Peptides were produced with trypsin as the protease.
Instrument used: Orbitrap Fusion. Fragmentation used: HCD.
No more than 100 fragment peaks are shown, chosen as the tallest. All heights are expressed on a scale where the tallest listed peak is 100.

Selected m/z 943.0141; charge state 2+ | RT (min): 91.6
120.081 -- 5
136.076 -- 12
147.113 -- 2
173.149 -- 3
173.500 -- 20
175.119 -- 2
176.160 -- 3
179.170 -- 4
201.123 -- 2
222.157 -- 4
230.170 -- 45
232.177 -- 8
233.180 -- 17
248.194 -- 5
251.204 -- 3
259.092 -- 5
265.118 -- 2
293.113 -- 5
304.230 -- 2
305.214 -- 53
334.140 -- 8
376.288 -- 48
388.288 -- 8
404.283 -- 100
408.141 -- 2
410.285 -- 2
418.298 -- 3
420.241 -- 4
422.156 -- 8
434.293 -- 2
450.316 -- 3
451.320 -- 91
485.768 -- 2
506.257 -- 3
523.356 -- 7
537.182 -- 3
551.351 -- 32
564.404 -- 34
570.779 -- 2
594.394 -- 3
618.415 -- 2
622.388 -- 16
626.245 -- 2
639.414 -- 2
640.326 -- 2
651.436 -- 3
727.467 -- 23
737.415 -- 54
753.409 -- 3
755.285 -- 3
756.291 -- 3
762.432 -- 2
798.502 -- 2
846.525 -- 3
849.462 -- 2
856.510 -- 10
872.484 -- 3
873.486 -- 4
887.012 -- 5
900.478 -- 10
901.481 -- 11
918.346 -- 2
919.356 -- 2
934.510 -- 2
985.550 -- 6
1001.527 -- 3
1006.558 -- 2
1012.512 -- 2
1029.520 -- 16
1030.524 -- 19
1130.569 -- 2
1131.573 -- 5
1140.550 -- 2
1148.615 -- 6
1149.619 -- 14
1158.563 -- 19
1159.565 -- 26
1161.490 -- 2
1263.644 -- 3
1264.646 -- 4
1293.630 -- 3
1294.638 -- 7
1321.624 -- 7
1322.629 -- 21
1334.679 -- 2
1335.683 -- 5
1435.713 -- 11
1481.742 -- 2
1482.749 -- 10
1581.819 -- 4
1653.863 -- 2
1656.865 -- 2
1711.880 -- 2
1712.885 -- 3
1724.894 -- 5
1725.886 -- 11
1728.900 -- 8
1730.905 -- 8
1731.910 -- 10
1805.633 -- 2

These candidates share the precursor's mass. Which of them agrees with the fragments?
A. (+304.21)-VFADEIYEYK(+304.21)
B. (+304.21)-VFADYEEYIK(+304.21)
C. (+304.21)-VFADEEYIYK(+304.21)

Best fit: B
Ion matches (b and y): 9 for A, 17 for B and 11 for C.

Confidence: 99%
What each peak is:
imm(F): 120.081
imm(Y): 136.076
int EE: 259.092
int YE-CO: 265.118
int YE: 293.113
cleaved tag: 305.214
int FAD: 334.140
a1: 376.288
b1: 404.283
int DYE: 408.141
int YEE: 422.156
y1-NH3: 434.293
y1: 451.320
a2: 523.356
int DYEE: 537.182
b2: 551.351
y2: 564.404
a3: 594.394
b3: 622.388
y3: 727.467
b4: 737.415
y4: 856.510
a5: 872.484
b5: 900.478
b5 13C: 901.481
p-NH3^2+: 934.510
y5: 985.550
a6: 1001.527
b6: 1029.520
b6 13C: 1030.524
a7: 1130.569
b7-H2O: 1140.550
y6: 1148.615
b7: 1158.563
b7 13C: 1159.565
y7: 1263.644
y7 13C: 1264.646
a8: 1293.630
b8: 1321.624
y8: 1334.679
y9: 1481.742